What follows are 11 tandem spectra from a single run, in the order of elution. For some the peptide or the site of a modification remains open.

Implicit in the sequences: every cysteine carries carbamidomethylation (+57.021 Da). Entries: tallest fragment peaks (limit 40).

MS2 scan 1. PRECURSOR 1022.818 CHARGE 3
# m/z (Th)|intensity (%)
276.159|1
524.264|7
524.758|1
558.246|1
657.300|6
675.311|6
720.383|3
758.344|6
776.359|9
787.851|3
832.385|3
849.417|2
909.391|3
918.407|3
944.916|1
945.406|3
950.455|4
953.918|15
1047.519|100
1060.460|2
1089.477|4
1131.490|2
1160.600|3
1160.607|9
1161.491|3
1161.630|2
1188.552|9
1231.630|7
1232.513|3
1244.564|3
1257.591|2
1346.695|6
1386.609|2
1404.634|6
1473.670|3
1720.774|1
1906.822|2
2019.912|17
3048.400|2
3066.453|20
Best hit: LPS(ph)PSLTPSEVSESTQDALPTETETLEK
Certainty: fairly confident
Alternatives: LPSPS(ph)LTPSEVSESTQDALPTETETLEK (doubtful)
Matched intensity: 76%
Bonds covered: 13 of 27
Fragment annotation for the leading candidate:
m/z 276.16: y2
m/z 720.38: y6
m/z 849.42: y7
m/z 950.46: y8
m/z 1047.52: y9
m/z 524.26: y9++
m/z 1160.61: y10
m/z 1231.63: y11
m/z 1346.70: y12
m/z 675.31: b6
m/z 776.36: b7
m/z 1089.48: b10
m/z 1188.55: b11
m/z 1404.63: b13
m/z 1720.77: b16
m/z 1906.82: b18
m/z 2019.91: b19
m/z 832.39: y7-NH3
m/z 657.30: b6-H2O
m/z 758.34: b7-H2O
m/z 1257.59: b12-H2O
m/z 1386.61: b13-H2O
m/z 1473.67: b14-H2O

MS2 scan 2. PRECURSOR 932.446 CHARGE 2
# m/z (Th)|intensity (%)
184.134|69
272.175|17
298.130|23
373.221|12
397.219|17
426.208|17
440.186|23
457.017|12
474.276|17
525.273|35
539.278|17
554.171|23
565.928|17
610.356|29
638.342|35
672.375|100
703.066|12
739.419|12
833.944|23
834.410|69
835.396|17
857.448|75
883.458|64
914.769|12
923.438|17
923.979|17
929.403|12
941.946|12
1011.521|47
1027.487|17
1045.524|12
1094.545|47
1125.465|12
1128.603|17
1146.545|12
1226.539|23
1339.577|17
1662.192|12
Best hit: VPEAQIT(ph)NSATPTTTPR
Certainty: tentative
Alternatives: VPEAQITNSAT(ph)PTTTPR (doubtful); VPEAQITNS(ph)ATPTTTPR (doubtful)
Fragment annotation for the leading candidate:
m/z 272.18: y2
m/z 373.22: y3
m/z 474.28: y4
m/z 672.38: y6
m/z 1045.52: y10
m/z 1226.54: y11
m/z 397.22: b4
m/z 525.27: b5
m/z 638.34: b6
m/z 833.94: y16-H3PO4++
m/z 1094.55: b11-H3PO4
m/z 610.36: a6
m/z 883.46: p-H3PO4++
m/z 923.44: p-H2O++

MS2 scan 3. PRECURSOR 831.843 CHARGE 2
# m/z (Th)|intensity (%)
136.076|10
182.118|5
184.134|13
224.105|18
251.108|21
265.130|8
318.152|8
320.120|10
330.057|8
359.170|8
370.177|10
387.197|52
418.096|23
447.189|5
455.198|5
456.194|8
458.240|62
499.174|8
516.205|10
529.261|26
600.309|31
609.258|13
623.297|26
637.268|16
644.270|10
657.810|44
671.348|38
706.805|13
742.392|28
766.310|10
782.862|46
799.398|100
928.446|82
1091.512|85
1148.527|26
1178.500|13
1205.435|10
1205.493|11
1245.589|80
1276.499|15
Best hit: SYS(ph)PGYEGAAAAAPDR
Certainty: confident
Alternatives: n/a
Matched intensity: 82%
Bonds covered: 11 of 15
Fragment annotation:
m/z 387.20: y3
m/z 458.24: y4
m/z 600.31: y6
m/z 671.35: y7
m/z 742.39: y8
m/z 799.40: y9
m/z 928.45: y10
m/z 1091.51: y11
m/z 1148.53: y12
m/z 1245.59: y13
m/z 623.30: y13++
m/z 706.81: y14++
m/z 418.10: b3
m/z 1205.44: b12
m/z 1276.50: b13
m/z 370.18: y3-NH3
m/z 657.81: y14-H3PO4++
m/z 320.12: b3-H3PO4
m/z 637.27: b6-H3PO4
m/z 766.31: b7-H3PO4
m/z 1178.50: b13-H3PO4
m/z 782.86: p-H3PO4++
m/z 447.19: internal PGYE
m/z 136.08: Y immonium

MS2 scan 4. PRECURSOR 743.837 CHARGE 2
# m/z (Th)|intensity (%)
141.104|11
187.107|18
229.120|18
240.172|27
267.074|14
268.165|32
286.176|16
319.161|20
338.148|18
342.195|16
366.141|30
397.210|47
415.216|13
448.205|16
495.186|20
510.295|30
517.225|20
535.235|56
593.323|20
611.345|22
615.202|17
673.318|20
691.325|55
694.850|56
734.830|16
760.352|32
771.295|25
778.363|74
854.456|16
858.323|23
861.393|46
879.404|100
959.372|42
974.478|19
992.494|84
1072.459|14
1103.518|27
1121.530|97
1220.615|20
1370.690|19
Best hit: S(ph)VVELTSGVSEDGK
Certainty: leaning
Alternatives: SVVELTSGVS(ph)EDGK (doubtful)
Fragment annotation for the leading candidate:
m/z 319.16: y3
m/z 448.21: y4
m/z 535.24: y5
m/z 691.33: y7
m/z 778.36: y8
m/z 879.40: y9
m/z 992.49: y10
m/z 1121.53: y11
m/z 267.07: b2
m/z 366.14: b3
m/z 495.19: b4
m/z 187.11: y2-NH3
m/z 517.23: y5-H2O
m/z 673.32: y7-H2O
m/z 760.35: y8-H2O
m/z 861.39: y9-H2O
m/z 974.48: y10-H2O
m/z 1103.52: y11-H2O
m/z 268.17: b3-H3PO4
m/z 397.21: b4-H3PO4
m/z 510.30: b5-H3PO4
m/z 611.35: b6-H3PO4
m/z 854.46: b9-H3PO4
m/z 338.15: a3
m/z 694.85: p-H3PO4++
m/z 734.83: p-H2O++
m/z 229.12: internal VE

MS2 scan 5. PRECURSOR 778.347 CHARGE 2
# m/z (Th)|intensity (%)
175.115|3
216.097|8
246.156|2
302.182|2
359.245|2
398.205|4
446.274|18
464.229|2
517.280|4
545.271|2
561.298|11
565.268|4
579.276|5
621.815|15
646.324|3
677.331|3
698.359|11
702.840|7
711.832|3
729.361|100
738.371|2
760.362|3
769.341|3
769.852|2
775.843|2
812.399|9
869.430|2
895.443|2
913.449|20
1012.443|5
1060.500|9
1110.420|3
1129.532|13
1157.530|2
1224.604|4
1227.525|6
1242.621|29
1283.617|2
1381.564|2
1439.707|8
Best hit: SQLS(ph)FTNHDSLAR
Certainty: confident
Alternatives: n/a
Matched intensity: 85%
Bonds covered: 11 of 12
Fragment annotation:
m/z 246.16: y2
m/z 359.25: y3
m/z 446.27: y4
m/z 561.30: y5
m/z 698.36: y6
m/z 812.40: y7
m/z 913.45: y8
m/z 1060.50: y9
m/z 1227.53: y10
m/z 216.10: b2
m/z 1110.42: b9
m/z 1381.56: b12
m/z 895.44: y8-H2O
m/z 1129.53: y10-H3PO4
m/z 565.27: y10-H3PO4++
m/z 1242.62: y11-H3PO4
m/z 621.82: y11-H3PO4++
m/z 398.21: b4-H3PO4
m/z 545.27: b5-H3PO4
m/z 646.32: b6-H3PO4
m/z 760.36: b7-H3PO4
m/z 1012.44: b9-H3PO4
m/z 1283.62: b12-H3PO4
m/z 729.36: p-H3PO4++
m/z 769.34: p-H2O++

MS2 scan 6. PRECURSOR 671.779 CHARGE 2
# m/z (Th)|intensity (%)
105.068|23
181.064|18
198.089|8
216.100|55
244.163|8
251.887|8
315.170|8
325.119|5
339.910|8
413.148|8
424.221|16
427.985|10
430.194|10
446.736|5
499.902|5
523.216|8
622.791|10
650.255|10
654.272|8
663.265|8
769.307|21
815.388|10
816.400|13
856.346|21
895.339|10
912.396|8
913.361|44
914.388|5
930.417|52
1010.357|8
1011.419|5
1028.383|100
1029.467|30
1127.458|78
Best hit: SQVDGSTEQS(ph)PK
Certainty: fairly confident
Alternatives: n/a
Matched intensity: 76%
Bonds covered: 6 of 11
Fragment annotation:
m/z 244.16: y2
m/z 769.31: y6
m/z 856.35: y7
m/z 913.36: y8
m/z 1028.38: y9
m/z 1127.46: y10
m/z 216.10: b2
m/z 315.17: b3
m/z 430.19: b4
m/z 650.26: y5-H2O
m/z 815.39: y8-H3PO4
m/z 895.34: y8-H2O
m/z 930.42: y9-H3PO4
m/z 1029.47: y10-H3PO4
m/z 198.09: b2-H2O
m/z 914.39: b9-H2O
m/z 622.79: p-H3PO4++
m/z 663.27: p-NH3++

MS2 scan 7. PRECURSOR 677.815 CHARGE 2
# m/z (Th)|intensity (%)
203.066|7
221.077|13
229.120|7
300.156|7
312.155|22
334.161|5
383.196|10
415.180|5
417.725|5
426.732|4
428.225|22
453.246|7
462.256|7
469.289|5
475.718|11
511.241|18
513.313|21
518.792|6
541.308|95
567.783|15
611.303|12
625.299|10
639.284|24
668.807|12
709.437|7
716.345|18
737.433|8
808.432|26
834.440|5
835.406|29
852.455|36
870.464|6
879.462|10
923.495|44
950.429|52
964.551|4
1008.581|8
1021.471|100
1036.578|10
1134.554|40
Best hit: RTTS(ph)LPVDAIDS
Certainty: tentative
Alternatives: RTT(ph)SLPVDAIDS (doubtful); RT(ph)TSLPVDAIDS (doubtful)
Fragment annotation for the leading candidate:
m/z 221.08: y2
m/z 334.16: y3
m/z 716.35: y7
m/z 639.28: b5
m/z 835.41: b7
m/z 950.43: b8
m/z 475.72: b8++
m/z 1021.47: b9
m/z 511.24: b9++
m/z 1134.55: b10
m/z 567.78: b10++
m/z 625.30: b11++
m/z 203.07: y2-H2O
m/z 428.23: b4-H3PO4
m/z 541.31: b5-H3PO4
m/z 737.43: b7-H3PO4
m/z 852.46: b8-H3PO4
m/z 426.73: b8-H3PO4++
m/z 923.50: b9-H3PO4
m/z 462.26: b9-H3PO4++
m/z 1036.58: b10-H3PO4
m/z 518.79: b10-H3PO4++
m/z 668.81: p-H2O++
m/z 229.12: internal ID
m/z 300.16: internal DAI
m/z 312.16: internal PVD
m/z 415.18: internal DAID
m/z 611.30: internal PVDAID

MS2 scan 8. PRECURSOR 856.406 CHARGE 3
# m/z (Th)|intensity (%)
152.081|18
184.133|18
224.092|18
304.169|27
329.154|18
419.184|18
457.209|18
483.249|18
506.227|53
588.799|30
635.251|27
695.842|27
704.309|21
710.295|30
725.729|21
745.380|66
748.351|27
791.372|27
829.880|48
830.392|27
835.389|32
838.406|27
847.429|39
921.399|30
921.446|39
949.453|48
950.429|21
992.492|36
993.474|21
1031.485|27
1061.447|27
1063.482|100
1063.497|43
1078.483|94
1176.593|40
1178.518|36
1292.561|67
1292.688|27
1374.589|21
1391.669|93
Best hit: RLS(ph)PGSSVGAAIVDVENSLESDER
Certainty: tentative
Alternatives: RLSPGSS(ph)VGAAIVDVENSLESDER (doubtful); RLSPGS(ph)SVGAAIVDVENSLESDER (doubtful)
Fragment annotation for the leading candidate:
m/z 304.17: y2
m/z 419.18: y3
m/z 506.23: y4
m/z 635.25: y5
m/z 748.35: y6
m/z 835.39: y7
m/z 1078.48: y9
m/z 1292.56: y11
m/z 1063.50: b11
m/z 1176.59: b12
m/z 588.80: b12++
m/z 695.84: b14++
m/z 745.38: b15++
m/z 1031.49: b20++
m/z 1061.45: y9-NH3
m/z 1374.59: y12-NH3
m/z 1292.69: b14-H3PO4

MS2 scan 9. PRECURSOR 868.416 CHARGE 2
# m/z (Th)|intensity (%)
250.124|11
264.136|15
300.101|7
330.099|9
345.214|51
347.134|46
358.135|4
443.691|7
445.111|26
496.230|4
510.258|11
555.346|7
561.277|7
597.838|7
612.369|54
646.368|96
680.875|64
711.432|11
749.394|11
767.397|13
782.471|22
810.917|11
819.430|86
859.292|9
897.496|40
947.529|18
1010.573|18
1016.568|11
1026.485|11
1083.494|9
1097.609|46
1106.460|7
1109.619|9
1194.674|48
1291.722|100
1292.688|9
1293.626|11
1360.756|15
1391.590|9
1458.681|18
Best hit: NYS(ph)PPSIDAVGPIPTK
Certainty: confident
Alternatives: n/a
Matched intensity: 80%
Bonds covered: 10 of 15
Fragment annotation:
m/z 345.21: y3
m/z 555.35: y5
m/z 612.37: y6
m/z 711.43: y7
m/z 782.47: y8
m/z 897.50: y9
m/z 1010.57: y10
m/z 1097.61: y11
m/z 1194.67: y12
m/z 597.84: y12++
m/z 1291.72: y13
m/z 646.37: y13++
m/z 445.11: b3
m/z 1360.76: y14-H3PO4
m/z 680.88: y14-H3PO4++
m/z 347.13: b3-H3PO4
m/z 1026.49: b10-H3PO4
m/z 1106.46: b10-H2O
m/z 1083.49: b11-H3PO4
m/z 1293.63: b13-H3PO4
m/z 819.43: p-H3PO4++

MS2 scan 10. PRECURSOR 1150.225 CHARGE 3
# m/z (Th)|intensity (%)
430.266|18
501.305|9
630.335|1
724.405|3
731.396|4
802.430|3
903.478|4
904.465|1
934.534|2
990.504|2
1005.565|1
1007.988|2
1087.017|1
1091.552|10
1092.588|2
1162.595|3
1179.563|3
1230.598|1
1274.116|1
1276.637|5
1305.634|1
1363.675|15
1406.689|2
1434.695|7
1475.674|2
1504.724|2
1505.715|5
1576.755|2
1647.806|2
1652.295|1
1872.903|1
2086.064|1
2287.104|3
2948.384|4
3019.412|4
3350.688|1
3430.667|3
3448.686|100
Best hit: GKPLEQAPLASSSS(ph)APSLAAAASNATSTATEAPSVK
Certainty: doubtful
Alternatives: GKPLEQAPLASS(ph)SSAPSLAAAASNATSTATEAPSVK (doubtful); GKPLEQAPLASSS(ph)SAPSLAAAASNATSTATEAPSVK (doubtful); GKPLEQAPLASSSSAPS(ph)LAAAASNATSTATEAPSVK (doubtful)
Fragment annotation for the leading candidate:
m/z 430.27: y4
m/z 501.31: y5
m/z 630.34: y6
m/z 731.40: y7
m/z 802.43: y8
m/z 903.48: y9
m/z 990.50: y10
m/z 1091.55: y11
m/z 1162.60: y12
m/z 1276.64: y13
m/z 1363.68: y14
m/z 1434.70: y15
m/z 1505.72: y16
m/z 1576.76: y17
m/z 1647.81: y18
m/z 724.41: b7
m/z 934.53: b9
m/z 1005.57: b10
m/z 1092.59: b11
m/z 1504.72: b15
m/z 1872.90: b19
m/z 1007.99: b21++
m/z 1087.02: b23++
m/z 2287.10: b24
m/z 1179.56: b25++
m/z 2948.38: b31
m/z 3019.41: b32
m/z 1305.63: y28-H2O++
m/z 3448.69: p

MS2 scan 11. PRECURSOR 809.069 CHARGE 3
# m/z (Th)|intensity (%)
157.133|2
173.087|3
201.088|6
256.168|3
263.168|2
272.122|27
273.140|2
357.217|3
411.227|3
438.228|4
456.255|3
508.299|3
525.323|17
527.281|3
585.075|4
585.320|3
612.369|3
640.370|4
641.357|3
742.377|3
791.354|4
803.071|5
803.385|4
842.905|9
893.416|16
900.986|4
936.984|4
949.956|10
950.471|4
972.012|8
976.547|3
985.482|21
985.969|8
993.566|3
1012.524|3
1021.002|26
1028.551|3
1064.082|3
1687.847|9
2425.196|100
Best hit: AEALAALTSAFNSS(ph)PSSKSPPRR
Certainty: doubtful
Alternatives: AEALAALTSAFNSSPSSKS(ph)PPRR (doubtful); AEALAALTSAFNSSPSS(ph)KSPPRR (doubtful); AEALAALTSAFNSSPS(ph)SKSPPRR (doubtful)
Fragment annotation for the leading candidate:
m/z 525.32: y4
m/z 263.17: y4++
m/z 612.37: y5
m/z 842.91: y15++
m/z 893.42: y16++
m/z 949.96: y17++
m/z 985.48: y18++
m/z 1021.00: y19++
m/z 742.38: y21+++
m/z 201.09: b2
m/z 272.12: b3
m/z 527.28: b6
m/z 640.37: b7
m/z 508.30: y4-NH3
m/z 993.57: y9-H2O
m/z 1687.85: y16-H3PO4
m/z 900.99: y17-H3PO4++
m/z 972.01: y19-H3PO4++
m/z 1064.08: y21-H3PO4++
m/z 438.23: b5-H2O
m/z 1028.55: b11-H2O
m/z 950.47: b20-H3PO4++
m/z 803.07: p-H2O+++
m/z 803.39: p-NH3+++
m/z 2425.20: p
m/z 256.17: internal ALA
m/z 357.22: internal AALT

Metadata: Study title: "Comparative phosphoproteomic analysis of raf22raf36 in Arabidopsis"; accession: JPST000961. Sample source (organism): Arabidopsis thaliana. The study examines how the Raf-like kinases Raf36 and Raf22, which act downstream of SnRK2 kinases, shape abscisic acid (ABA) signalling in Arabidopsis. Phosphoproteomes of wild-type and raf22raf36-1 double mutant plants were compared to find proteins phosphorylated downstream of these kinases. Phosphopeptide-enriched protein digests from Arabidopsis plants analysed by LC-MS/MS on a TripleTOF 5600. Protein digestion was performed with trypsin. Instrument: TripleTOF 5600.